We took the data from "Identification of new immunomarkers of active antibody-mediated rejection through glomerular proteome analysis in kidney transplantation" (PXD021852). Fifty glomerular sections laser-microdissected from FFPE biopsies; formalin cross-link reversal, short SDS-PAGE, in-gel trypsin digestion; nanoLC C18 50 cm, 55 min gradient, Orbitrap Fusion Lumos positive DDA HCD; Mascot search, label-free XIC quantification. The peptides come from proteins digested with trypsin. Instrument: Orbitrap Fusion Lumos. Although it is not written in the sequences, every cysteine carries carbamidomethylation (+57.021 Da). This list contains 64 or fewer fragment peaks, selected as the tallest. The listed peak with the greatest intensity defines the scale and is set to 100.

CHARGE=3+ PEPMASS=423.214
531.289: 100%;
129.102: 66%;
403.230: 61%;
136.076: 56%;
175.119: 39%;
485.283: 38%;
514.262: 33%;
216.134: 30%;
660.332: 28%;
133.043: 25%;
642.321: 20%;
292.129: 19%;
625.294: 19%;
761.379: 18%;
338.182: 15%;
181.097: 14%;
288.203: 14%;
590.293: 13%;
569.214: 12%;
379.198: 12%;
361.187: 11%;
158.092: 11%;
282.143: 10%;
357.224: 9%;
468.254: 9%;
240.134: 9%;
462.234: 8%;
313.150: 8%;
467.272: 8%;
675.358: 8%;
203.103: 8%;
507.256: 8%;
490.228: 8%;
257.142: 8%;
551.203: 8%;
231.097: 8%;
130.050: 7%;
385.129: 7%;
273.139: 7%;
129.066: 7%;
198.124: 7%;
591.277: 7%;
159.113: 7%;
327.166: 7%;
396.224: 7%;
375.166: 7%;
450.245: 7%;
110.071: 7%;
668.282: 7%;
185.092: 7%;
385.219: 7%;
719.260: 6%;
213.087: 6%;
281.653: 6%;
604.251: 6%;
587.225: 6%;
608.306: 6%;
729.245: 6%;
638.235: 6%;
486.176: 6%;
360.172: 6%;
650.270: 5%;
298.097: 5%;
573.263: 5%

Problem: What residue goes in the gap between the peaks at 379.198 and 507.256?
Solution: The two peaks differ by 128.058; this matches glutamine (Q), residue mass 128.059.

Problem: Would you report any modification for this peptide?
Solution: Yes. Reportable: formylation on S8.

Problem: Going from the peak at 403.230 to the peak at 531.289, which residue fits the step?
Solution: The residue mass of glutamine (Q) is 128.059, which matches the gap of 128.059.

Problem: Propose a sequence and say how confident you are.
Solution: SKYQTEQS[+27.9949]LR
Match confidence: very likely, 90%

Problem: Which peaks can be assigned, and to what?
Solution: 531.289 is y4, 403.230 is y3, 136.076 is imm Y, 175.119 is y1, 514.262 is y4-NH3, 216.134 is b2, 660.332 is y5, 642.321 is y5-H2O, 292.129 is int. YQ, 761.379 is y6, 181.097 is b3-H2O 2+, 288.203 is y2, 590.293 is b5-H2O, 379.198 is b3, 361.187 is b3-H2O, 158.092 is y1-NH3, 203.103 is int. TE-CO, 507.256 is b4, 490.228 is b4-NH3, 257.142 is y4-H2O 2+, 231.097 is int. TE, 198.124 is b2-H2O, 591.277 is b5-NH3, 385.219 is y3-H2O, 213.087 is int. TE-H2O, 608.306 is b5, 360.172 is b6-H2O 2+

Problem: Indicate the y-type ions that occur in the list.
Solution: y1, y2, y3, y4, y5 and y6.

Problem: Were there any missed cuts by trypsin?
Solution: Cleavage did not occur after K2; the total is 1.